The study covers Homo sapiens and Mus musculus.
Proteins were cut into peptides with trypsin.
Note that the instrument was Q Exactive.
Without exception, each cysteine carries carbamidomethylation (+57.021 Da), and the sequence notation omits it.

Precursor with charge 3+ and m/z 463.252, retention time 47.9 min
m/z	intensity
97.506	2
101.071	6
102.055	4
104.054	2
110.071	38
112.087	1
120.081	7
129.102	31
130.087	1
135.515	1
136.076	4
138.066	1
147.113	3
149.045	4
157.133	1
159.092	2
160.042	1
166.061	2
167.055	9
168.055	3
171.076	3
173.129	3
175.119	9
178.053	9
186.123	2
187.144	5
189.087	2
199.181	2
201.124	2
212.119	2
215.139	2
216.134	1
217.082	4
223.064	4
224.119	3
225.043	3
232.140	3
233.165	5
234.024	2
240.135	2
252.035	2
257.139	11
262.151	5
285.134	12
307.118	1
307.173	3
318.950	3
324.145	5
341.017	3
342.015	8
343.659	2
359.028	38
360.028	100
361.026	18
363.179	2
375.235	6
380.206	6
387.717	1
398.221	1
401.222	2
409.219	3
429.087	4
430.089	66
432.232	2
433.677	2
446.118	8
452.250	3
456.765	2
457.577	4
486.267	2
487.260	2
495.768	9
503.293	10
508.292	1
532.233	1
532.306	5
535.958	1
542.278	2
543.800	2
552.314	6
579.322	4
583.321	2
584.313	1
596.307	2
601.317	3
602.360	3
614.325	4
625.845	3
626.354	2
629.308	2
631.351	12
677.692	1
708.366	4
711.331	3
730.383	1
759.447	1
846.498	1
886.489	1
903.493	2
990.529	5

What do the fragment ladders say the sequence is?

Precursor neutral mass is 1386.734 Da (m/z 463.252, charge state 3+).

The y ladder begins at 19.018 (water plus a proton) and is read from the C-terminus:
y1 175.119: +156.101 = R
y2 262.151: +87.032 = S
y3 375.235: +113.084 = L/I
y4 503.293: +128.058 = Q
y5 631.351: +128.058 = Q
y6 759.447: +128.096 = K
y8 903.493: +144.046 = a gap that may be G + S (this step gives no order)
y9 990.529: +87.036 = S
Subtracting the last y ion from MH+: 397.21 = an unassigned stretch

b series (read from the N-terminus; start 1.007, a proton):
b2 285.134: +284.127 = a gap that may be F + H (this step gives no order)
b3 398.221: +113.087 = L/I
b5 542.278: +144.057 = a gap that may be G + S (this step gives no order)
b6 629.308: +87.030 = S

Across the two ladders, b 542.278 to the complement of y 903.493: 57.02 = G

These singly charged ions give only part of the sequence: {284.127}LSGSKQQLSR. L is written for L/I.

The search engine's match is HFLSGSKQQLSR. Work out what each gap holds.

- HF: calculated 284.127, observed 284.127
Calculated mass 1386.737 Da; observed 1386.734 Da.

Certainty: secure
Ions assigned: 101.07 -> imm Q | 110.07 -> imm H | 112.09 -> imm R-NH3 | 120.08 -> imm F | 175.12 -> y1 | 257.14 -> a2 | 262.15 -> y2 | 285.13 -> b2 | 307.17 -> y5-H2O²⁺ | 375.24 -> y3 | 380.21 -> b3-H2O | 398.22 -> b3 | 452.25 -> y8²⁺ | 457.58 -> p-NH3³⁺ | 486.27 -> y4-NH3 | 487.26 -> y9-NH3²⁺ | 495.77 -> y9²⁺ | 503.29 -> y4 | 542.28 -> b5 | 543.80 -> y10-NH3²⁺ | 552.31 -> y10²⁺ | 614.33 -> y5-NH3 | 625.85 -> y11²⁺ | 629.31 -> b6 | 631.35 -> y5 | 759.45 -> y6 | 886.49 -> y8-NH3 | 903.49 -> y8 | 990.53 -> y9